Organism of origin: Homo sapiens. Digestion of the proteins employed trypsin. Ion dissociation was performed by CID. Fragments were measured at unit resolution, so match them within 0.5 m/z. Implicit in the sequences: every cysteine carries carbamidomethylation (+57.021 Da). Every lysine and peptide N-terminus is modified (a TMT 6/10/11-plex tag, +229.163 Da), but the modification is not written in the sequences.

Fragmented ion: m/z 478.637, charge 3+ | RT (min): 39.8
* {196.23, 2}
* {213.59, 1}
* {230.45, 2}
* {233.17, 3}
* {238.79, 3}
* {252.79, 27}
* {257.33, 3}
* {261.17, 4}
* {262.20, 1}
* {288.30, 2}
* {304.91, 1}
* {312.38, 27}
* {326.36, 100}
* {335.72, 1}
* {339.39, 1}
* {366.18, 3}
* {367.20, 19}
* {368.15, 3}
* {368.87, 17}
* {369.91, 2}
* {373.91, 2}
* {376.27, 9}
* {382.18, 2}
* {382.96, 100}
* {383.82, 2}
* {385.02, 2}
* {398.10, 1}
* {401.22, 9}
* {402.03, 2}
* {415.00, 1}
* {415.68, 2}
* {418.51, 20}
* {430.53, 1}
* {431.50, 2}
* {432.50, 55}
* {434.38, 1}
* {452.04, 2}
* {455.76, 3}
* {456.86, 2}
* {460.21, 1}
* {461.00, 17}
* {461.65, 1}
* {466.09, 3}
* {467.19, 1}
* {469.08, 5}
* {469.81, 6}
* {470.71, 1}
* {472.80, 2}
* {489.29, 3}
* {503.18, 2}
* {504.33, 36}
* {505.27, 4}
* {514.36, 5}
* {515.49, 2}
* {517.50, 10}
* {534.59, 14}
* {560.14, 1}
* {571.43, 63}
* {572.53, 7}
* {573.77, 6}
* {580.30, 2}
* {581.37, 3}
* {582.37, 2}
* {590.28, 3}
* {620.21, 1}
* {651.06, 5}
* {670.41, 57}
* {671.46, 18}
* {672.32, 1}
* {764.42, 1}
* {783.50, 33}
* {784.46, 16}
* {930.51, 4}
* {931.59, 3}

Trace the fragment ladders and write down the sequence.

The precursor's neutral mass is 1432.889 Da, given m/z 478.637 and charge 3+.

y ladder from the C-terminus, baseline water + proton = 19.018:
y 401.22: +382.20 = a gap, not read here
y 514.36: +113.14 = L/I
y 571.43: +57.07 = G
y 670.41: +98.98 = V
y 783.50: +113.09 = L/I
y 930.51: +147.01 = F
Subtract the last y ion from the whole peptide (MH+): 503.39 = a gap consistent with C(+57.02) + N, or H + H, after taking off the terminal +229.16

b ladder as read from the N-terminus, with a proton (1.007) as the base:
b1 367.20: +366.19 = H with the terminal +229.16
b2 504.33: +137.13 = H

Reading, N- to C-terminus: HHFLVGL{382.20} (unresolved stretches are given as masses). I and L are not distinguished.

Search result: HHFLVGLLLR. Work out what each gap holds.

382.20: LLR, 382.269 by calculation
Peptide mass: 1432.887 Da (calculated).

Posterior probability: 99%
Fragment assignments: y3 +LLR = 401.22, y4 +L = 514.36, y5 +G = 571.43, y6 +V = 670.41, y7 +L = 783.50, y8 +F = 930.51, y9²⁺ +H = 534.59, b1 +H = 367.20, b2 +H = 504.33, b2²⁺ = 252.79, b3²⁺ +F = 326.36, b5²⁺ +LV = 432.50, b6²⁺ +G = 461.00, b7²⁺ +L = 517.50, b4²⁺ or b8³⁺ = 382.96, b1 13C = 368.15, y3 13C = 402.03, b2 13C = 505.27, y4 13C = 515.49, y5 13C = 572.53, y6 13C = 671.46, y7 13C = 784.46, y8 13C = 931.59